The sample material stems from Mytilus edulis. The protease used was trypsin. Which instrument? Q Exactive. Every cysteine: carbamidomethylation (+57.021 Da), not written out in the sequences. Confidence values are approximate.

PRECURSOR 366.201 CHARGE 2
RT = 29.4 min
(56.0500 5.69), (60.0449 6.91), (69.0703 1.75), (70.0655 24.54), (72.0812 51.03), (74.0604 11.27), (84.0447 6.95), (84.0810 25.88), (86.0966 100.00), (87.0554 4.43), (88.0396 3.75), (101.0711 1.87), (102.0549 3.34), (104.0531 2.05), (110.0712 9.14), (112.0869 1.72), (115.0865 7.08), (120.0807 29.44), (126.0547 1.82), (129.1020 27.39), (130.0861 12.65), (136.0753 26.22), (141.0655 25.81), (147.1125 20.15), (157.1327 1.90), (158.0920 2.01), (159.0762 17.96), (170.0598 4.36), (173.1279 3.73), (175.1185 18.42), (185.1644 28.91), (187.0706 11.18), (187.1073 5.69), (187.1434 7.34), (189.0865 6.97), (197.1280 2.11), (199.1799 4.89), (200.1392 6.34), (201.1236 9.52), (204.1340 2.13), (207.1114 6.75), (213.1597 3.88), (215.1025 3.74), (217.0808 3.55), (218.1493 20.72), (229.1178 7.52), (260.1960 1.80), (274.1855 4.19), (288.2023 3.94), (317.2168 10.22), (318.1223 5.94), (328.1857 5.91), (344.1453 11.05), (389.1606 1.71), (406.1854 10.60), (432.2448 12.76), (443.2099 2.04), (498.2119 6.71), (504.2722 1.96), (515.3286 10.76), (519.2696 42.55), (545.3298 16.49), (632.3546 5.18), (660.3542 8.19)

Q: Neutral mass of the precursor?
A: Neutral mass = 2 × (m/z − 1.00728) = 730.387 Da.

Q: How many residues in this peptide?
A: 7 residues long.

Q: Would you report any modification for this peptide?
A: None.

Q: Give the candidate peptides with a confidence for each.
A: ADLDVAK
ID confidence: almost certain
Lower-ranked matches: nothing close

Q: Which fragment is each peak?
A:
* 147.1125 = y1
* 218.1493 = y2
* 317.2168 = y3
* 432.2448 = y4
* 545.3298 = y5
* 660.3542 = y6
* 187.0706 = b2
* 129.1020 = y1-H2O
* 130.0861 = y1-NH3
* 200.1392 = y2-H2O
* 201.1236 = y2-NH3
* 159.0762 = a2
* 328.1857 = int(LDV)
* 344.1453 = int(DLD)
* 443.2099 = int(DLDV)
* 72.0812 = imm V
* 84.0810 = imm K-NH3
* 86.0966 = imm L/I
* 88.0396 = imm D

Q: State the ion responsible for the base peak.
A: m/z: 86.0966 | Ion: imm L/I | Description: the immonium ion of leucine or isoleucine

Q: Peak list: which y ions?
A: y1, y2, y3, y4, y5 and y6.

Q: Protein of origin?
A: Leucine-rich repeat protein soc-2 homolog (MEDL_48890, A0A8S3U0Z1), residues 126 to 132.